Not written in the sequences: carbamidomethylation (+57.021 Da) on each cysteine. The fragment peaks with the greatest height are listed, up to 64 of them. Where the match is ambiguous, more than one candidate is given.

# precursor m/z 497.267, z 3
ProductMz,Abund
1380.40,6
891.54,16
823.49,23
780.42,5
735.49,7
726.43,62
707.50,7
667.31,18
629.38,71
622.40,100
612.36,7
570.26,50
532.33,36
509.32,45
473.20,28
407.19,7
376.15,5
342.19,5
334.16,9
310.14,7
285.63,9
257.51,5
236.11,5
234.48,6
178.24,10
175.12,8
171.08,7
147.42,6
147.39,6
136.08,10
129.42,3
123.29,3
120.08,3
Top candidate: DPYPPPPPPPFLR
How sure: 98%
Mods: none; Formula: C74H104N16O17; Explained intensity: 54%; Neutral mass: 1488.779 Da; Stretches of unproven order: D1-Y3, P10-L12
Ion assignments:
F immonium 120.08
Y immonium 136.08
y1 175.12
b3 376.15
b4 473.20
y4 532.33
b5 570.26
y5-NH3 612.36
y5 629.38
b6 667.31
y6 726.43
y7 823.49

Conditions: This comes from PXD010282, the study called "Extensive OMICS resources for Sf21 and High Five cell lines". Organisms in this study: Spodoptera frugiperda and Trichoplusia ni. Experimental condition: strain: High Five; material: cells; extract: tryptic peptides, high pH reversed-phase prefractionated; method: MaxQuant Andromeda peak list, HCD FTMS. The protease here was trypsin. These are deconvoluted peaks, so an ion of higher charge, the precursor included, can appear at its 1+ m/z.